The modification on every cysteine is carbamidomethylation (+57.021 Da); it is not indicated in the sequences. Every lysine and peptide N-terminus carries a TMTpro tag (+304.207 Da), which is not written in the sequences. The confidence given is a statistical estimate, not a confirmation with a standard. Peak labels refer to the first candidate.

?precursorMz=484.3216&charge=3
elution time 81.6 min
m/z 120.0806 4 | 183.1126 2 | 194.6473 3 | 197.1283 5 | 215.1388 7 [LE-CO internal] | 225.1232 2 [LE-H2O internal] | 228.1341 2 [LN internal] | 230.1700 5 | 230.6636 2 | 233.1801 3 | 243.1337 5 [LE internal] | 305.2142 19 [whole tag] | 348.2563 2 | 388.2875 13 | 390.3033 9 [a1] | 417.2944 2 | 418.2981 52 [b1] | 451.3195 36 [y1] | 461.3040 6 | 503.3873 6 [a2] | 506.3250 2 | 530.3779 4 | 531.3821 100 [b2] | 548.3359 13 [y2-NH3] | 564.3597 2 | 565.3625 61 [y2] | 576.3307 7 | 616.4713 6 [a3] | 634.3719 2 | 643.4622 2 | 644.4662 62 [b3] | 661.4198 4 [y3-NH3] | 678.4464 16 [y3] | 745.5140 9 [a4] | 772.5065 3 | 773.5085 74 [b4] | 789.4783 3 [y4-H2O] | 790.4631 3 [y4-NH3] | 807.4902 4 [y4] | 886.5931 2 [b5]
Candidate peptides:
1) LLLELNK (confidence 0.65)
2) LLLEINK (confidence 0.35)
The I/L forms fit the peaks equally well.
Measured neutral mass: 1449.943 Da

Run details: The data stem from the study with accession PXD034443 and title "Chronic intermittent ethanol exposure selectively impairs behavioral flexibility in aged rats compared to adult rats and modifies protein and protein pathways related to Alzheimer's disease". The sample analysed here came from Rattus norvegicus. Conditions of this sample: material: hippocampus; time: aged (70 weeks old at start); tmt mix: ethanol gavage and water gavage rats; fraction: 18. Cleavage enzyme: trypsin. The experiment used Q Exactive HF as its mass spectrometer.